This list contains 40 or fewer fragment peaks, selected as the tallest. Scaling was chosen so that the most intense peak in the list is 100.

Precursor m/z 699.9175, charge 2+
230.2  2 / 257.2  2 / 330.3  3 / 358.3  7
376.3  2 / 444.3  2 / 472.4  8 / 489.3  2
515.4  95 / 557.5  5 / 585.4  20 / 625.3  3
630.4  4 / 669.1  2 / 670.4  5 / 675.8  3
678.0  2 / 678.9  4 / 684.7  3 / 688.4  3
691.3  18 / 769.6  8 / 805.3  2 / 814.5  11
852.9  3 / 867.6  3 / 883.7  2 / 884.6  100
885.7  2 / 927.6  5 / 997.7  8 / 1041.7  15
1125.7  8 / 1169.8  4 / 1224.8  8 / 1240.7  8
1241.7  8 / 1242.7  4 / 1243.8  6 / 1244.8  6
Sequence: [TMT6plex]-QNLLADIQVR
Est. probability: 0.99
Modifications: a TMT 6/10/11-plex tag on the N-terminus
Molecular formula: C58[13C]4H108N17[15N]O18
Precursor error: +0.8 ppm
Explained intensity: 82%
Cleavages seen: 8 of 9
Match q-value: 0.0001
Taxon: Homo sapiens
Stretches of unproven order: L4-A5
Marked peaks: 884.6 (b6), 515.4 (y4), 585.4 (b3), 691.3 (prec-H2O²⁺), 1041.7 (y9), 814.5 (y7), 472.4 (b2), 1125.7 (b8), 997.7 (b7), 1224.8 (b9), 769.6 (b5), 358.3 (b1), 927.6 (y8), 557.5 (a3), 630.4 (y5), 330.3 (a1), 867.6 (b6-NH3), 444.3 (a2), 885.7 (b6 M+1), 257.2 (y2-NH3)

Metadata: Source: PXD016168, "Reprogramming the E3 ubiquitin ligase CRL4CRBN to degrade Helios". The sample was prepared from Homo sapiens. Sample conditions: run type: fraction series; strain: Jurkat; material: cells; health: T-cell acute lymphoblastic leukemia cell line; time: 4 hours; tmt channels: vehicle (DMSO) x3, ALV1 1 µM, ALV2 1 µM; fraction: 19. enzyme=trypsin. The instrument in this experiment was Orbitrap Fusion Lumos; ions were fragmented by CID. Fragments were measured at unit resolution, so match them within 0.5 m/z.